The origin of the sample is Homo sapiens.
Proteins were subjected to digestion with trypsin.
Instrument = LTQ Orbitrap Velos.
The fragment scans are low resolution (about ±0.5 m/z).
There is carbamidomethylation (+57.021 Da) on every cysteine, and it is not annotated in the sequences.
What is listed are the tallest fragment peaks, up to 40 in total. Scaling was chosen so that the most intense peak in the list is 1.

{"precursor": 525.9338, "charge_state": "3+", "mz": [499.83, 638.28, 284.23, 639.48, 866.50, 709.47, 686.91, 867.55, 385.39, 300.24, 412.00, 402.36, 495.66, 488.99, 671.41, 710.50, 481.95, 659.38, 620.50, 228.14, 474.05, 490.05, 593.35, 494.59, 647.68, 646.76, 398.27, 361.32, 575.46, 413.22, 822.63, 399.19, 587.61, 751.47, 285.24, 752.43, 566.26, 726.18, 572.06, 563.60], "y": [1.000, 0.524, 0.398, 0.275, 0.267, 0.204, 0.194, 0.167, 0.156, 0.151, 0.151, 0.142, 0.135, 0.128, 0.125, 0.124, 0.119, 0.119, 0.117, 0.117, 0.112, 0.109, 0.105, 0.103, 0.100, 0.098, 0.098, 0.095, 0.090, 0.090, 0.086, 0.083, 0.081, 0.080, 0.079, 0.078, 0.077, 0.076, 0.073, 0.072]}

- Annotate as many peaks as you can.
    638.28 b7
  866.50 b9
  867.55 b9 isotope
  402.36 b5
  751.47 b8
  572.06 b11(2+)

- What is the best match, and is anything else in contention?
  AATTGHVIDIYACAL (prob. 99%)

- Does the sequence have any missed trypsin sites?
  Missed sites: 0.

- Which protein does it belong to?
  Protein transport protein Sec23A (SEC23A, Q15436), residues 338 to 352.